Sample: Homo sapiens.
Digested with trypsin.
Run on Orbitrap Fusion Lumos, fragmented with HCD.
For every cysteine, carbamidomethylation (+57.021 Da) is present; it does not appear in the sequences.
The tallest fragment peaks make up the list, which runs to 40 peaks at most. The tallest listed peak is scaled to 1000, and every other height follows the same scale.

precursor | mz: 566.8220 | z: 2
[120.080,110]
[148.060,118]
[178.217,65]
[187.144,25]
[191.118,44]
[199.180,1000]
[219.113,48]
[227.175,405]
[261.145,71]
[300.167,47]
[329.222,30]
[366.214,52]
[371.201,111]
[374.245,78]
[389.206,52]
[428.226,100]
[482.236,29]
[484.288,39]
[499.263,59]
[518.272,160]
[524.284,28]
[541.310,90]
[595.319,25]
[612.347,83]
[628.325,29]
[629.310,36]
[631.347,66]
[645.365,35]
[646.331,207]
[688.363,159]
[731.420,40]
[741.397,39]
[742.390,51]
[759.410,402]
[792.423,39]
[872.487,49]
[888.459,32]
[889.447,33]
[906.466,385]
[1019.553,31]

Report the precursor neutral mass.
1131.629 Da, i.e. (m/z − 1.00728) × 2.

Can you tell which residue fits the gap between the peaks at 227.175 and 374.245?
The gap is 147.070, which matches phenylalanine (F), residue mass 147.068.

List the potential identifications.
LIFAGK[GG]QLE 99%

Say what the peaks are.
199.180 [a2], 227.175 [b2], 759.410 [y6], 906.466 [y7], 518.272 [FAGK[GG] internal], 688.363 [y5], 148.060 [y1], 371.201 [y6-H2O 2+], 120.080 [imm F], 428.226 [GK[GG]Q internal], 541.310 [GK[GG]QL internal], 374.245 [b3], 261.145 [y2], 631.347 [y4], 499.263 [AGK[GG]Q internal], 389.206 [y3], 872.487 [b7], 219.113 [FA internal], 300.167 [GK[GG] internal], 191.118 [FA-CO internal], 484.288 [b5-H2O], 741.397 [y6-H2O], 889.447 [y7-NH3], 888.459 [y7-H2O], 1019.553 [y8]

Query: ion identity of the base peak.
The m/z 199.180 peak is a2, meaning the first 2 residues (LI), charge 1+, minus CO.

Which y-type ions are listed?
y1, y2, y3, y4, y5, y6, y7 and y8.

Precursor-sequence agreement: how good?
Calculated m/z: 566.8217; error: +0.6 ppm.

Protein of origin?
Ubiquitin-ribosomal protein eL40 fusion protein (UBA52, P62987), residues 43 to 51 (other genes whose proteins hold it: 3).